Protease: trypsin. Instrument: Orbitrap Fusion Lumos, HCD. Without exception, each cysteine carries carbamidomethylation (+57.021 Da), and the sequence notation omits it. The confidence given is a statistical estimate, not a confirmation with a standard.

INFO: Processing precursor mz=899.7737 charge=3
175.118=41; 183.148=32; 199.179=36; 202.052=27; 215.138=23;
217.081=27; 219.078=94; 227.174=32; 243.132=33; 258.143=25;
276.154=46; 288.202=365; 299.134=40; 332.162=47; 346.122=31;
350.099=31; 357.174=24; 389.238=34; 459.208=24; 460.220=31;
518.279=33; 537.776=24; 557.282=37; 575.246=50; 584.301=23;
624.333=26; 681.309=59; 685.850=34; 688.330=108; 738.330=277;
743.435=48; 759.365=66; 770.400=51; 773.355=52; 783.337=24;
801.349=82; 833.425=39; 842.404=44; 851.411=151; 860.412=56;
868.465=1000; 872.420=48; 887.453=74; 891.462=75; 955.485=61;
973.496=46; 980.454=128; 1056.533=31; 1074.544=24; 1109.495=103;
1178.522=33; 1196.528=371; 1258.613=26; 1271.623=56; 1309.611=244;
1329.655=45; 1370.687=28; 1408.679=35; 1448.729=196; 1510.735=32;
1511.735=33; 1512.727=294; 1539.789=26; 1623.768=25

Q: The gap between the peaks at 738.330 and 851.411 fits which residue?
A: Gap 113.081: leucine or isoleucine (L/I), residue mass 113.084.

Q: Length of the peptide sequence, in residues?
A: 25 residues long.

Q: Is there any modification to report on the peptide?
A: Yes. Modification(s): oxidation on M2 and dioxidation on M21.

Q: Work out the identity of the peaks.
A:
215.138  int. TL
217.081  int. SE
219.078  b2
243.132  int. EI
258.143  y2-H2O
276.154  y2
332.162  b3
346.122  int. SEE
350.099  int. GM[Dioxidation]E
357.174  int. LQD
389.238  y3
459.208  int. ISEE
460.220  b4
518.279  y4
575.246  b5
624.333  b6-CH4SO
681.309  y5
688.330  b6
738.330  y6
759.365  b7
842.404  b8-H2O
851.411  y7
860.412  b8
955.485  b9-H2O
973.496  b9
980.454  y8
1056.533  b10-H2O
1074.544  b10
1109.495  y9
1178.522  y10-H2O
1196.528  y10
1271.623  b13-H2O
1309.611  y11
1370.687  b14-H2O
1408.679  y12
1623.768  y15

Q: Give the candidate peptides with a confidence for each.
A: AM[Oxidation]LQDIATLTGGTVISEEIGM[Dioxidation]ELEK (90%)

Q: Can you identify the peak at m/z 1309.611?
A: mz=1309.611; ion=y11; description=the last 11 residues (ISEEIGMELEK), charge 1+

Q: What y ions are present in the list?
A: y2, y3, y4, y5, y6, y7, y8, y9, y10, y11, y12 and y15.

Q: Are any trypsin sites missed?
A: Missed cleavages: none.

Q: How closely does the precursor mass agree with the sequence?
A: Against the calculated m/z of 899.7785, the error is -5.3 ppm.